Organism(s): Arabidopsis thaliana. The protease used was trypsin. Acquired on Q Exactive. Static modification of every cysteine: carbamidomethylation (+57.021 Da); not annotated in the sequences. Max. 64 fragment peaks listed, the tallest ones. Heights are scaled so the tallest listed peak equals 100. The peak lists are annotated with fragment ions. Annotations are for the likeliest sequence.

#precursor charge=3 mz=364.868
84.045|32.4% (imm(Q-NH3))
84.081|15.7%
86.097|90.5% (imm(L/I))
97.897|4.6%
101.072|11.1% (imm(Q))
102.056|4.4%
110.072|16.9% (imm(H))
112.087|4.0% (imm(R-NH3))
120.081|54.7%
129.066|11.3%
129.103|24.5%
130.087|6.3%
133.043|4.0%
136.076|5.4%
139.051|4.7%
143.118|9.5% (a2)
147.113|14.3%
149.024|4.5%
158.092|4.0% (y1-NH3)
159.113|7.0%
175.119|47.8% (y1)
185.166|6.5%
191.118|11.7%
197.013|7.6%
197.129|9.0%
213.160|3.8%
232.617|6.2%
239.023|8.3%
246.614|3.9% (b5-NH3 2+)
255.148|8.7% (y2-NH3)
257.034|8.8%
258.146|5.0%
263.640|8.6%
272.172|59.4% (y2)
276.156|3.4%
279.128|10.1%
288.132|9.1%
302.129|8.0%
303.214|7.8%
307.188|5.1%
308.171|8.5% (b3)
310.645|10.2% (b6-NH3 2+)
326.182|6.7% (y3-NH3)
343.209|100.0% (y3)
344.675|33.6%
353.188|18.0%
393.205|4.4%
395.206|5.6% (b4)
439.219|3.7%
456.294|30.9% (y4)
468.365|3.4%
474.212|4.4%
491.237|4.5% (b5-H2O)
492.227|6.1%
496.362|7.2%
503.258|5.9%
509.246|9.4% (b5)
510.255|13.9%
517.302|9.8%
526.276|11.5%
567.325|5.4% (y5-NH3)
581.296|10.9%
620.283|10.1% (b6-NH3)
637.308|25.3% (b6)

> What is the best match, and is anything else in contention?
1. GLHSNQIAPR, 99%